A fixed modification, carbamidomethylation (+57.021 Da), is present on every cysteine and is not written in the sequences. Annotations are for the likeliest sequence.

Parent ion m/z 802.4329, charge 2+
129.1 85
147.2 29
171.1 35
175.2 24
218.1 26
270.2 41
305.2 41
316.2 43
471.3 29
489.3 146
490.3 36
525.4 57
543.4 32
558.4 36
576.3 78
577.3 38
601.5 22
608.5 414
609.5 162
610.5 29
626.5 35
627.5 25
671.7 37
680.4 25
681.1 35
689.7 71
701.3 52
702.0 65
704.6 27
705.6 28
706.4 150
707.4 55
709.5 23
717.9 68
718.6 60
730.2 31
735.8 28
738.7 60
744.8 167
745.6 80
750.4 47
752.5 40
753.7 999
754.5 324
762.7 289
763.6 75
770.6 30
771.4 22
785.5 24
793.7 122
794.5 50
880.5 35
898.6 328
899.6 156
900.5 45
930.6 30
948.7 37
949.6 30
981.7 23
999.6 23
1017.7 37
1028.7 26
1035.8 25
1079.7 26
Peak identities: 129.1: y(1)-H2O, 147.2: y(1), 171.1: b(2), 218.1: y(2), 270.2: b(3), 305.2: y(3), 471.3: y(5)-H2O, 489.3: y(5), 490.3: y(5) isotope, 525.4: b(5), 576.3: y(6), 577.3: y(6) isotope, 608.5: b(6)-H3PO4, 609.5: b(6)-H3PO4 isotope, 680.4: b(14)-H3PO4++, 705.6: b(7)-H3PO4, 706.4: b(6), 707.4: b(6) isotope, 753.7: prec-H3PO4++, 785.5: b(7)-H2O, 793.7: prec-H2O++, 880.5: y(9)-H2O, 898.6: y(9), 899.6: y(9) isotope, 900.5: b(8), 930.6: b(9)-H3PO4, 981.7: y(10)-H3PO4, 1017.7: b(10)-H3PO4, 1028.7: b(9), 1079.7: y(10)
Top candidate: VAVVRT[Phospho]PPKSPSSAK
Confidence: 98%
Other possibilities: -
Modifications: phosphorylation on T6; Chemical formula: C67H119N20O23P; Calculated monoisotopic mass: 1602.8495 Da; Error: +1.1 ppm; Intensity explained: 62%; Organism: Homo sapiens; Neutral mass: 1602.851 Da; Residues whose order the peaks leave open: V1-A2, V4-R5, P11-S12

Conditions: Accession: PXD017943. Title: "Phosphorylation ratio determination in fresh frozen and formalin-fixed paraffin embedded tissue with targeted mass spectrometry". Sample species: Homo sapiens. Conditions of this sample: material: fresh frozen brain tissue; clinical group: normal brain. Measurements were performed with Orbitrap Fusion Lumos as the instrument. The fragment scans are low resolution (about ±0.5 m/z).